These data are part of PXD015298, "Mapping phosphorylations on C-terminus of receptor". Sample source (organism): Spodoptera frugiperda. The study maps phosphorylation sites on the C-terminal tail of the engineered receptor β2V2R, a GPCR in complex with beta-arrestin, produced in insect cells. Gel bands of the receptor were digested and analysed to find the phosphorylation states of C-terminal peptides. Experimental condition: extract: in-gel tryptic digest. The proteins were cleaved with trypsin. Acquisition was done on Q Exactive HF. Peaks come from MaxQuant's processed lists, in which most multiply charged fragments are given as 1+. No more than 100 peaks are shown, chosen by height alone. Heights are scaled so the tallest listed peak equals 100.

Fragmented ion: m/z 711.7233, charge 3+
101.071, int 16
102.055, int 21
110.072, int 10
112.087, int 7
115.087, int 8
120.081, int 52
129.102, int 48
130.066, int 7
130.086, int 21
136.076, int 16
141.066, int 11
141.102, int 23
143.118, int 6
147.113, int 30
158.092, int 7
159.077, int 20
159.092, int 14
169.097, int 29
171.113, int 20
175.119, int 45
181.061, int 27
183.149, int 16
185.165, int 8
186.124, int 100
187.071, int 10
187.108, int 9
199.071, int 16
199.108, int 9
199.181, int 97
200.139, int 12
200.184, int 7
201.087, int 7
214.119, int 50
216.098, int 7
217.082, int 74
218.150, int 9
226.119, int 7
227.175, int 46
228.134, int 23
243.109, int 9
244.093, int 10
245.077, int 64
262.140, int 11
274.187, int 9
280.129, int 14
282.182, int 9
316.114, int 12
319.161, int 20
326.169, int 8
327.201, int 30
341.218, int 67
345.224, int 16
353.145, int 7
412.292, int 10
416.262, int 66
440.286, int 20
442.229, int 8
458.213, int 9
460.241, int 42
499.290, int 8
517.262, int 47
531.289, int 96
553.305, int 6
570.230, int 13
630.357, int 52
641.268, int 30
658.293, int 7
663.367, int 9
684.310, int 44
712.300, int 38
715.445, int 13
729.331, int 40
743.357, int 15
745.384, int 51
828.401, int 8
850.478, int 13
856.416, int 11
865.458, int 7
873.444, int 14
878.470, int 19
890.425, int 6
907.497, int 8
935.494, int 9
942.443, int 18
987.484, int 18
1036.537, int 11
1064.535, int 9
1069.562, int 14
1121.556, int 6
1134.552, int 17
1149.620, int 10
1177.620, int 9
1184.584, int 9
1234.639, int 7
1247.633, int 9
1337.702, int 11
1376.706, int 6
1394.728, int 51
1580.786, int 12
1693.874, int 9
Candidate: IINVIGEPIDERGPIPTD(cam)K - 0.60; else IINVIGEPIDE(cam)RGPIPTDK - 0.10
Interpreted peaks, taking the likeliest candidate: y1 (147.113) | y2 (319.161) | y4 (517.262) | y9 (1069.562) | y10 (1184.584) | y12 (1394.728) | y14 (1580.786) | y15 (1693.874) | b2 (227.175) | b3 (341.218) | b4 (440.286) | y1-H2O (129.102) | y1-NH3 (130.086) | y12-H2O (1376.706) | a2 (199.181) | a4 (412.292) | internal PID (326.169) | internal INV (327.201) | E immonium (102.055) | R-NH3 immonium (112.087) | a2+i (200.184)